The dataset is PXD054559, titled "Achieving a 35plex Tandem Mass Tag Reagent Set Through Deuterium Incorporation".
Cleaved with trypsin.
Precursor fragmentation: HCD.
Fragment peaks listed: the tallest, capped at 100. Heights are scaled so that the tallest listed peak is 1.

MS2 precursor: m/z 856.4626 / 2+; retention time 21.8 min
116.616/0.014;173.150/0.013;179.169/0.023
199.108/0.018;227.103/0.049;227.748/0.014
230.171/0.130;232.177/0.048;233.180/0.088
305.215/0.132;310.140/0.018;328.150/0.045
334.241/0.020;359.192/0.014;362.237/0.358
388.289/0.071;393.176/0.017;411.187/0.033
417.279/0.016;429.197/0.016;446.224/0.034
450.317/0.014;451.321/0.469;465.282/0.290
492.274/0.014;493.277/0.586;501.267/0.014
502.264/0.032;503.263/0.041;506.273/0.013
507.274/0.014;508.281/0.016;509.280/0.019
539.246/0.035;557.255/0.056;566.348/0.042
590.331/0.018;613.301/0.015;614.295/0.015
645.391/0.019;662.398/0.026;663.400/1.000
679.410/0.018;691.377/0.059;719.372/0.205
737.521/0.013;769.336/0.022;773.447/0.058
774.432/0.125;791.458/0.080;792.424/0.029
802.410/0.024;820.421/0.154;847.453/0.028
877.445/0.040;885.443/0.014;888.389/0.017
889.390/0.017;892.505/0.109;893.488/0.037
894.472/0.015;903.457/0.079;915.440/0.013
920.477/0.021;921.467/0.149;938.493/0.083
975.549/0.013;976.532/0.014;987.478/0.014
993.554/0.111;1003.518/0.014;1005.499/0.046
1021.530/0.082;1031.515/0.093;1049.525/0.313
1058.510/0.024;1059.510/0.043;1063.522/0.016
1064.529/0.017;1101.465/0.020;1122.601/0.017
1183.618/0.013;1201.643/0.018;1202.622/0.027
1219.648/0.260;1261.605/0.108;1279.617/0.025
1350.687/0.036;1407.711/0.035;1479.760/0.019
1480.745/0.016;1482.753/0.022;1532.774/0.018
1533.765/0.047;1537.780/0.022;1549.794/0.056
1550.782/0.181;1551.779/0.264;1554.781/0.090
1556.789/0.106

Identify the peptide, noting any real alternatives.
[TMTpro]-GMPETTQPDK[TMTpro]
Chance of being right: 99%
Other contenders: none

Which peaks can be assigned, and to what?
* 451.321 = y1
* 566.348 = y2
* 663.400 = y3
* 791.458 = y4
* 892.505 = y5
* 993.554 = y6
* 1122.601 = y7
* 1219.648 = y8
* 1350.687 = y9
* 362.237 = b1
* 493.277 = b2
* 590.331 = b3
* 719.372 = b4
* 820.421 = b5
* 921.467 = b6
* 1049.525 = b7
* 1261.605 = b9
* 645.391 = y3-H2O
* 773.447 = y4-H2O
* 774.432 = y4-NH3
* 975.549 = y6-H2O
* 976.532 = y6-NH3
* 1201.643 = y8-H2O
* 1202.622 = y8-NH3
* 802.410 = b5-H2O
* 903.457 = b6-H2O
* 1031.515 = b7-H2O
* 334.241 = a1
* 465.282 = a2
* 691.377 = a4
* 792.424 = a5
* 1021.530 = a7
* 847.453 = precursor-H2O++
* 199.108 = PE-CO internal
* 227.103 = PE internal
* 310.140 = PET-H2O internal
* 328.150 = PET internal
* 429.197 = PETT internal
* 557.255 = PETTQ internal
* 305.215 = intact tag

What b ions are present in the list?
b1, b2, b3, b4, b5, b6, b7 and b9.